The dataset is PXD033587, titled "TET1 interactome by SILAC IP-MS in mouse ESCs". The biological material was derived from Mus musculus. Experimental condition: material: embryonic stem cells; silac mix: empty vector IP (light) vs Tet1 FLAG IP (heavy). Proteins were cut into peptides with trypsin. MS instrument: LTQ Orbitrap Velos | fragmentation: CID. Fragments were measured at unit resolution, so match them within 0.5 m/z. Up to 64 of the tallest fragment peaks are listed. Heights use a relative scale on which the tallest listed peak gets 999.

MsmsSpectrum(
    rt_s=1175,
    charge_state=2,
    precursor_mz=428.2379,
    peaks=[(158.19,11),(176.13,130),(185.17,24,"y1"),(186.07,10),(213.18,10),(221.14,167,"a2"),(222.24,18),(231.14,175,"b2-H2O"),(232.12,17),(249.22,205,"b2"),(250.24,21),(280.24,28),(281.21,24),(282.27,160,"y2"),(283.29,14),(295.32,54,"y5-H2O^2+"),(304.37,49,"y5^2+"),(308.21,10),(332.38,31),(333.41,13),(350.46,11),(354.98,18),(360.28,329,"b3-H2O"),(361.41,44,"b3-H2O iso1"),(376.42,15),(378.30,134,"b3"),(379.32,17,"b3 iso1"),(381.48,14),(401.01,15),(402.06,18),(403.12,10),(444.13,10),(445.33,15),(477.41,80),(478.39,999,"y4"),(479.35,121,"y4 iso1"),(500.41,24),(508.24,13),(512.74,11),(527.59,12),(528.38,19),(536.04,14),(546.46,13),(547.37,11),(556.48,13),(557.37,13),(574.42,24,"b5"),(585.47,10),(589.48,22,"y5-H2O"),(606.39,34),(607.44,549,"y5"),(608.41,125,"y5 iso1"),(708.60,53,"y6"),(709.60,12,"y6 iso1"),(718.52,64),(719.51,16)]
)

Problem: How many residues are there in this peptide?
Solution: It has 7 residues.

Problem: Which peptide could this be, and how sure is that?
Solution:
#1 FTEPVPR[+10.0083]: high, 99%

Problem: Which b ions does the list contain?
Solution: b2, b3 and b5.